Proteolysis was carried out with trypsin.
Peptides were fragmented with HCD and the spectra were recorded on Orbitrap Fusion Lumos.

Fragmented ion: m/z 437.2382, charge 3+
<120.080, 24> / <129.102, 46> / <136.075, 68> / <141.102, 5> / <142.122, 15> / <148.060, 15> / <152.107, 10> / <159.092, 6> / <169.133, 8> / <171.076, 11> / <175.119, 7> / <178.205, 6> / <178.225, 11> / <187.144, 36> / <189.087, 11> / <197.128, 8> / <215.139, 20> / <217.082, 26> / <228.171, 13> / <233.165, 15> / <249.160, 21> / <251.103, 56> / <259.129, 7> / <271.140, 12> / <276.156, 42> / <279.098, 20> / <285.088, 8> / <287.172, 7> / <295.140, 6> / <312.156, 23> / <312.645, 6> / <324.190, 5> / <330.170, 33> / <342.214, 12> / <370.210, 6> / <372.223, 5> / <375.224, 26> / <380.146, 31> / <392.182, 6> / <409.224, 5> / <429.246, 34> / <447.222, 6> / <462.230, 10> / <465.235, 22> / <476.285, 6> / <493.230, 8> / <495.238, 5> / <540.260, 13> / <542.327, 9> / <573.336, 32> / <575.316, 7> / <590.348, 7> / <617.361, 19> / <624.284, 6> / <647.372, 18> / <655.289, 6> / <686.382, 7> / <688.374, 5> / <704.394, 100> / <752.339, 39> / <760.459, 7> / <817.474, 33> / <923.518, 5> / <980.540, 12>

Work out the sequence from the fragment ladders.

Neutral precursor mass: 1308.693 Da, from m/z 437.2382 at charge 3+.

The y series is read from the C-terminus and starts from water plus a proton (19.018):
y1 148.060: +129.042 = E
y2 276.156: +128.096 = K
y3 375.224: +99.068 = V
y ion 617.361: +242.137 = a gap that could be E + L/I, or K + N
y ion 704.394: +87.033 = S
y ion 817.474: +113.080 = L/I
y ion 980.540: +163.066 = Y
Taking the last y ion from MH+ leaves 329.16 = a gap that this step does not resolve

Here is the b series, read from the N-terminus and starting from a proton (1.007):
b2 215.139: +214.132 = a gap that could be L/I + T
b3 330.170: +115.031 = D
b4 493.230: +163.060 = Y

So far the sequence reads [214.132 Da]DYLS[242.137 Da]VKE, with masses in place of the unread parts. I and L are not distinguished.

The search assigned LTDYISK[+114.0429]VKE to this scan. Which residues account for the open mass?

214.132: LT, 214.132 by calculation
242.137: K[+114.0429], 242.138 by calculation
Whole peptide: calculated 1308.693 Da, measured 1308.693.

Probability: 99%
Assignments: y1+ 148.060; y2+ 276.156; y3+ 375.224; y4+ 617.361; y5+ 704.394; y6+ 817.474; y7+ 980.540; b2+ 215.139; b3+ 330.170; b4+ 493.230; y2-NH3+ 259.129; y5-H2O+ 686.382; b2-H2O+ 197.128; b3-H2O+ 312.156; a2+ 187.144; a4+ 465.235; int. TD-CO 189.087; int. TD 217.082; int. VK 228.171; int. DY-CO 251.103; int. DY 279.098; int. K[+114.0429]V 342.214; int. TDY 380.146; int. DYI 392.182; int. SK[+114.0429]V 429.246; int. ISK[+114.0429]V 542.327; imm Y 136.075